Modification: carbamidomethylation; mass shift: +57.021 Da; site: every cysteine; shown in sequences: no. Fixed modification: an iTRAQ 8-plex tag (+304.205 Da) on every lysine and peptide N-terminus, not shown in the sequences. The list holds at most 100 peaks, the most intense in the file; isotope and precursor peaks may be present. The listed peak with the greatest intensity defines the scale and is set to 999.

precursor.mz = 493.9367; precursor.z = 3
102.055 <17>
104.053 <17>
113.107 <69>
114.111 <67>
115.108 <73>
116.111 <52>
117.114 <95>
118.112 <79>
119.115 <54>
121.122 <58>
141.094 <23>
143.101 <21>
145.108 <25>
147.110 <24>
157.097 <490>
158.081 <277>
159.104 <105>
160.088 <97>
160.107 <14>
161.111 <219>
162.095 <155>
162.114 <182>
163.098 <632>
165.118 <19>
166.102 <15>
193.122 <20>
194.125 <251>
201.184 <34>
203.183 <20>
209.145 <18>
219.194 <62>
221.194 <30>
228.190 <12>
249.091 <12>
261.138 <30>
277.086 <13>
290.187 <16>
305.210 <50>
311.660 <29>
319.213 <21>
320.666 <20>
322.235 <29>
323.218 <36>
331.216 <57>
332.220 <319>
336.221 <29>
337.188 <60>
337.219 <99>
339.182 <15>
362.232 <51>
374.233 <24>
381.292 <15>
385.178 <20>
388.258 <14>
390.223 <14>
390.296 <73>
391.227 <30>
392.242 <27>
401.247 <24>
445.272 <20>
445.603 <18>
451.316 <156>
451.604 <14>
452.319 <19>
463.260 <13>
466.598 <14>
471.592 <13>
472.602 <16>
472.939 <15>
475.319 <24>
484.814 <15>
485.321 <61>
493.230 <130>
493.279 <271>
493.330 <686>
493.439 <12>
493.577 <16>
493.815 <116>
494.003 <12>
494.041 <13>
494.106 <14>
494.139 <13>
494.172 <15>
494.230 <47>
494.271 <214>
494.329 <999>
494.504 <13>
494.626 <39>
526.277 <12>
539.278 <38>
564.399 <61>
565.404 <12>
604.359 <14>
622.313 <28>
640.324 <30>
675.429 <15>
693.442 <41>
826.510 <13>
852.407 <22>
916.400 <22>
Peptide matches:
#1 SM(ox)TM(ox)ELK - fairly confident
Modified residues: oxidation on M2 and oxidation on M4 | Elemental formula: C48[13C]14H110N14[15N]2O20S2 | Theoretical neutral mass: 1478.7934 Da | Bonds covered: 6 of 6 | Source protein: Thioredoxin domain-containing protein (PHATRDRAFT_47306, B7G3X6) | Protein positions: 168-174 | Observed mass: 1478.788 Da
Assignments: 451.316 (y1), 117.114 (reporter ion), 118.112 (reporter ion), 115.108 (reporter ion), 113.107 (reporter ion), 114.111 (reporter ion), 564.399 (y2), 121.122 (reporter ion), 119.115 (reporter ion), 116.111 (reporter ion), 305.210 (whole tag), 693.442 (y3), 539.278 (b2), 640.324 (b3), 622.313 (b3-H2O), 392.242 (b1), 916.400 (b5), 852.407 (b5-CH4SO), 452.319 (y1 M+1), 102.055 (immonium E), 104.053 (immonium M), 472.602 (precursor-CH4SO^3), 675.429 (y3-H2O), 472.939 (precursor-CH4SO^3 M+1), 565.404 (y2 M+1)

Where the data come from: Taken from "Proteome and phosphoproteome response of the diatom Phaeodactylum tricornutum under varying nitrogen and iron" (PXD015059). Species of origin: Phaeodactylum tricornutum. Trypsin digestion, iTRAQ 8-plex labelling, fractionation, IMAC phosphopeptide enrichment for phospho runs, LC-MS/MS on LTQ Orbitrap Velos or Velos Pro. Sample details: material: cells. For digestion, trypsin was used. The mass spectrometer used for acquisition was LTQ Orbitrap Velos.